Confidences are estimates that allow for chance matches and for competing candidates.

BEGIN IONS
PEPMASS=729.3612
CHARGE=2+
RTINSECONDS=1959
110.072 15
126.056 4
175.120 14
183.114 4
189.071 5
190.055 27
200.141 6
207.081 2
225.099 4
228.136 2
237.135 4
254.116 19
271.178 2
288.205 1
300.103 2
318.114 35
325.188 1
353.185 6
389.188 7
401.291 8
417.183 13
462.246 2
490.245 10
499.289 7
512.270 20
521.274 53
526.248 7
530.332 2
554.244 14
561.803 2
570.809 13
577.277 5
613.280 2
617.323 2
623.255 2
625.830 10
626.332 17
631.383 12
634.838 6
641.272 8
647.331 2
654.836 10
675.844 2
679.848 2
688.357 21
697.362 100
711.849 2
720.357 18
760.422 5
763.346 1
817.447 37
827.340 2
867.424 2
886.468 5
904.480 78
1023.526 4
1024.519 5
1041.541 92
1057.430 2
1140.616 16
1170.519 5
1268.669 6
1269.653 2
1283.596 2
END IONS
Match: [+42.0106]-M[+15.9949]QVHSGETEILR 99%
Chemical formula: C60H100N18O22S; Calculated monoisotopic mass: 1456.6980 Da; Mass error: +6.7 ppm; Bond coverage: 11 of 11; Neutral mass: 1456.708 Da
Ion assignments:
175.120	y(1)
288.205	y(2)
401.291	y(3)
530.332	y(4)
631.383	y(5)
760.422	y(6)
817.447	y(7)
904.480	y(8)
1041.541	y(9)
521.274	y(9)^2+
1140.616	y(10)
570.809	y(10)^2+
1268.669	y(11)
634.838	y(11)^2+
190.055	b(1)
318.114	b(2)
417.183	b(3)
554.244	b(4)
641.272	b(5)
827.340	b(7)
1057.430	b(9)
1170.519	b(10)
1283.596	b(11)
271.178	y(2)-NH3
886.468	y(8)-H2O
1023.526	y(9)-H2O
1024.519	y(9)-NH3
512.270	y(9)-H2O^2+
561.803	y(10)-H2O^2+
625.830	y(11)-H2O^2+
254.116	b(2)-CH4SO
300.103	b(2)-H2O
353.185	b(3)-CH4SO
490.245	b(4)-CH4SO
577.277	b(5)-CH4SO
763.346	b(7)-CH4SO
389.188	a(3)
526.248	a(4)
613.280	a(5)
697.362	prec-CH4SO^2+
720.357	prec-H2O^2+
200.141	internal QV-CO
225.099	internal HS
228.136	internal QV
237.135	internal VH
110.072	imm. H

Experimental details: The sample is from Homo sapiens. The technique used to fragment the peptides was HCD.